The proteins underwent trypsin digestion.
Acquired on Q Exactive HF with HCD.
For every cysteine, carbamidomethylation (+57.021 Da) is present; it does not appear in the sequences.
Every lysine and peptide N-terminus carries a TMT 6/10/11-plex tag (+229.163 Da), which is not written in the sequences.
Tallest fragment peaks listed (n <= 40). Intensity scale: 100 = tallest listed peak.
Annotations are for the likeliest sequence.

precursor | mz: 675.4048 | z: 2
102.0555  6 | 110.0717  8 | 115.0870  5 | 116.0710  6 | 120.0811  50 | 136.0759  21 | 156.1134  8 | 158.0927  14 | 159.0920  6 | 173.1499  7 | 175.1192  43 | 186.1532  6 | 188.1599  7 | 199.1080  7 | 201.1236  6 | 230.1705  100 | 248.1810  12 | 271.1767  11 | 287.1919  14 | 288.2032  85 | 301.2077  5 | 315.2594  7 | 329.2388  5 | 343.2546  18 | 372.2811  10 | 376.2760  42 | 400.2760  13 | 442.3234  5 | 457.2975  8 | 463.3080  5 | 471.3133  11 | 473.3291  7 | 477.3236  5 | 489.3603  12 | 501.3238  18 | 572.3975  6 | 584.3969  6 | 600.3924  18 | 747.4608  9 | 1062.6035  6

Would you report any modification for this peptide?
No, none to report.

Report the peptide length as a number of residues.
The peptide is 10 residues long.

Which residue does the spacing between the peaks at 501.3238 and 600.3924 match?
The difference is 99.0686, which corresponds to valine (V), residue mass 99.0684.

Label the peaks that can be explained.
175.1192 (y1 +R), 288.2032 (y2 +L), 287.1919 (b1 +G), 400.2760 (b2 +L), 501.3238 (b3 +T), 600.3924 (b4 +V), 747.4608 (b5 +F), 1062.6035 (b8 +ISD), 158.0927 (y1-NH3), 271.1767 (y2-NH3), 372.2811 (a2), 473.3291 (a3), 572.3975 (a4), 201.1236 (TV internal), 120.0811 (immonium F), 230.1705 (intact tag)

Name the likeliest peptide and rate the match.
GLTVFISDLR [almost certain]